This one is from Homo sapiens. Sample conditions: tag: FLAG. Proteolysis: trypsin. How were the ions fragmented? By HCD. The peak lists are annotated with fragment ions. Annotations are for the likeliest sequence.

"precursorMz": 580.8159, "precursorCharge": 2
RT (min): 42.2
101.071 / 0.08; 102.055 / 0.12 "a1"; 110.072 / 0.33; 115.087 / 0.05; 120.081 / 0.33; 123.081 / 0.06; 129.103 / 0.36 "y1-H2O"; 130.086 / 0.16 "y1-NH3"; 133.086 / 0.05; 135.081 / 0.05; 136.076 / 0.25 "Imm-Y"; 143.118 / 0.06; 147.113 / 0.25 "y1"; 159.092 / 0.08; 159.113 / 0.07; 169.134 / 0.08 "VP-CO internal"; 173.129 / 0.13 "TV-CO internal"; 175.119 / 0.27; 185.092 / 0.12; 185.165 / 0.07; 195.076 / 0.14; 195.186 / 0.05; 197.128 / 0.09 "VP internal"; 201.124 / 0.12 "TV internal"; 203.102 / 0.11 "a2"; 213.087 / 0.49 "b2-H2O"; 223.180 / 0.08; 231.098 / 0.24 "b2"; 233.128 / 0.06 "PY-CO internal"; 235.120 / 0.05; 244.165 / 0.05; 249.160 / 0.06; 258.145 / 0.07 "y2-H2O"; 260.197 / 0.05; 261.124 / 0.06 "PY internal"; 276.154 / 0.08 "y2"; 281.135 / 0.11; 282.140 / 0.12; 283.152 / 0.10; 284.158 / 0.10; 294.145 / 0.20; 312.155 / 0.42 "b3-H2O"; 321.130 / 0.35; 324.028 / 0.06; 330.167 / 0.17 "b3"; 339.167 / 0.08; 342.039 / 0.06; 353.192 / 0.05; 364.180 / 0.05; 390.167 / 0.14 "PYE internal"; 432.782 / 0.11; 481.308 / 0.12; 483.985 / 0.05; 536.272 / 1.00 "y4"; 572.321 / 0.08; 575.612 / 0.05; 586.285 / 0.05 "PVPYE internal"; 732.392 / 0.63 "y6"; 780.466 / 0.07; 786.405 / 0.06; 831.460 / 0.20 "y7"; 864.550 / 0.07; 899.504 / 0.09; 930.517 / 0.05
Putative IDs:
1. (ac)-STVVPVPYEK (99%)
PTMs: acetylation on the N-terminus
Molecular formula: C54H85N11O17